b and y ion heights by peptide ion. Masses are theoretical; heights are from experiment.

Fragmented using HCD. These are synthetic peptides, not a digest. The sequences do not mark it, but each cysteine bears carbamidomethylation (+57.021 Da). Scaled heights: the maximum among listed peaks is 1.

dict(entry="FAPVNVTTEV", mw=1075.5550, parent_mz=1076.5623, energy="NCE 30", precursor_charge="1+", peak_mz=np.array([219.11,316.17,348.18,415.23,449.22,529.28,628.35,662.34,729.39,830.44,858.46,959.48]), intensity=np.array([0.180,0.430,0.120,0.250,0.140,0.400,1.000,0.060,0.230,0.110,0.610,0.120]), ion=["b2","b3","y3","b4","y4","b5","b6","y6","b7","b8","y8","b9"])

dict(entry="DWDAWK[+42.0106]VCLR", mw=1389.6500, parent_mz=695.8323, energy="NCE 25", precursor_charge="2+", peak_mz=np.array([175.12,302.11,417.14,448.23,452.25,488.18,547.30,674.26,717.41,844.36,903.49,943.43,974.52,1089.55]), intensity=np.array([0.270,0.450,0.610,0.620,0.100,0.520,0.790,0.280,1.000,0.250,0.960,0.080,0.670,1.000]), ion=["y1","b2","b3","y3","y6++","b4","y4","b5","y5","b6","y6","b7","y7","y8"])

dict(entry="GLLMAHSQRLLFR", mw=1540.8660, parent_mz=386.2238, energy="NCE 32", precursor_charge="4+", peak_mz=np.array([171.11,175.12,218.14,322.19,352.87,376.55,416.76,420.23,435.27,457.93,460.28,528.81,548.36,564.33,629.85]), intensity=np.array([0.070,0.170,0.020,0.030,0.240,0.090,0.040,0.070,0.020,0.020,0.350,0.360,0.050,1.000,0.560]), ion=["b2","y1","y3++","y2","y8+++","y9+++","y6++","y10+++","y3","y11+++","y7++","y8++","y4","y9++","y10++"])

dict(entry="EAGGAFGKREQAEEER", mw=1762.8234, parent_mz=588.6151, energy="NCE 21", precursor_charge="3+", peak_mz=np.array([175.12,201.09,258.11,304.16,386.17,433.20,523.75,533.24,566.28,590.26,616.30,633.28,689.84,725.36,730.84,753.87,761.34,782.38,795.36,817.90,890.39]), intensity=np.array([0.130,0.180,0.020,0.520,0.070,0.030,0.100,0.050,0.040,0.040,0.360,0.080,0.550,0.090,0.670,0.110,0.030,1.000,0.120,0.060,0.030]), ion=["y1","b2","b3","y2","b5","y3","y8++","b6","b11++","b7","y10++","y5","y11++","y12++","b14++","y13++","y6","y14++","b15++","y15++","y7"])

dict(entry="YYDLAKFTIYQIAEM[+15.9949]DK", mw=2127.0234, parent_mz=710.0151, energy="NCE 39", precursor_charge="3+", peak_mz=np.array([147.11,262.14,327.13,409.18,442.16,538.22,555.24,609.25,626.28,722.34,754.38,850.40,901.45,1002.49,1013.46]), intensity=np.array([1.000,0.397,0.274,0.507,0.808,0.301,0.110,0.891,0.137,0.466,0.110,0.137,0.205,0.192,0.110]), ion=["y1","y2","b2","y3","b3","y4","b4","y5","b5","y6","b6","y7","b7","b8","y8"])